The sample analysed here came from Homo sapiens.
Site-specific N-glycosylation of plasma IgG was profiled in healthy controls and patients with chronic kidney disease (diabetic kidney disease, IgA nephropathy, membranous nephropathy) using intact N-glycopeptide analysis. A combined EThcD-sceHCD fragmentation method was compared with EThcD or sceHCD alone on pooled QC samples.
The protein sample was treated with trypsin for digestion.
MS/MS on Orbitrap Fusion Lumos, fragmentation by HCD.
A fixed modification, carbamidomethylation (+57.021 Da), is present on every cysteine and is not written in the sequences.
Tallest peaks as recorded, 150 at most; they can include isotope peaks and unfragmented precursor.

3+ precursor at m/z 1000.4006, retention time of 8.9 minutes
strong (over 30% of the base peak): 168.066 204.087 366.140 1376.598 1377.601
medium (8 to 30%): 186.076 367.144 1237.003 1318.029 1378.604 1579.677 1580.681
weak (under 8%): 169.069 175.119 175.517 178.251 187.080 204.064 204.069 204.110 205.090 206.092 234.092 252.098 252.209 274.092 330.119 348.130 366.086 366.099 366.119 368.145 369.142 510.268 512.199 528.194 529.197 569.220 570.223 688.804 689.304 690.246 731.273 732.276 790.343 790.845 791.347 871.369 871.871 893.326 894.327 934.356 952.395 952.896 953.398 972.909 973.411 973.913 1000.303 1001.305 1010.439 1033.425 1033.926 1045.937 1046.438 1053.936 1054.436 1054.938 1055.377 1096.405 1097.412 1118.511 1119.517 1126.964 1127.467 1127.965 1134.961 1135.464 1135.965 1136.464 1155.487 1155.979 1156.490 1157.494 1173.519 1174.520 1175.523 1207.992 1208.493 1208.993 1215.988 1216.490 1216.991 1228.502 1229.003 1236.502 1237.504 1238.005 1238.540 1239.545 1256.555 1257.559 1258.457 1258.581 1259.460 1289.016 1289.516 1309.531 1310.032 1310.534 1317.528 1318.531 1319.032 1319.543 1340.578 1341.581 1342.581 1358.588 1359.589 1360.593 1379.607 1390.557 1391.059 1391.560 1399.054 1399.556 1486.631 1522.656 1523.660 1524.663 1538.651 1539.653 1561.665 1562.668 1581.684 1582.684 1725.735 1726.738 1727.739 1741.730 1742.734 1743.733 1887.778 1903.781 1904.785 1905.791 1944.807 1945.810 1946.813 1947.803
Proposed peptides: no reliable match
Neutral mass: 2998.180 Da